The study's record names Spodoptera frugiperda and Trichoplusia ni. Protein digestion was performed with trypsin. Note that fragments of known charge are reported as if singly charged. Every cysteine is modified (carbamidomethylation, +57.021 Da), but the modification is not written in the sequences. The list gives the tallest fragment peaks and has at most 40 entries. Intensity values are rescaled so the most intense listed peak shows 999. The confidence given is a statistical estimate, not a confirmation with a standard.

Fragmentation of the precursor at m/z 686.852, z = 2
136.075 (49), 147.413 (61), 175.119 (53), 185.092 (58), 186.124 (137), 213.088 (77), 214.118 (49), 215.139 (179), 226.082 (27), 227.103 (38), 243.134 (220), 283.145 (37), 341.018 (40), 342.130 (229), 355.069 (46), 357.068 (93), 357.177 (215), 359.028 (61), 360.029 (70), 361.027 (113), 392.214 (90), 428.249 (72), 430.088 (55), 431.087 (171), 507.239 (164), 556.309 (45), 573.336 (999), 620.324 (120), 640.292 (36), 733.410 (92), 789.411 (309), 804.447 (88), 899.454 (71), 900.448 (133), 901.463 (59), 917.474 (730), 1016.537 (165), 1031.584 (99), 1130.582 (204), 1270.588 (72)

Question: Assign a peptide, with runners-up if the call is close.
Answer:
  DPELNALLN(deam)SSAK (confident)

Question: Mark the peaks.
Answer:
ion	m/z
y4	392.214
y5	507.239
y6	620.324
y7	733.410
y8	804.447
y10	1031.584
b2	213.088
b3	342.130
b6	640.292
y9-NH3	901.463
a2	185.092

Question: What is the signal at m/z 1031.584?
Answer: Ion: y10. m/z: 1031.584. Corresponds to the last 10 residues (LNALLNSSAK), charge 1+.

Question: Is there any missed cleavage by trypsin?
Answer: Zero missed sites.

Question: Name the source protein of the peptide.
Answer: Proliferation-associated protein 2G4 (LOC118268095, A0A2H1WJA6, Spodoptera frugiperda), residues 346 to 358; the same sequence is also encoded elsewhere (other genes: 1).

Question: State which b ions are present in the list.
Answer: b2, b3 and b6.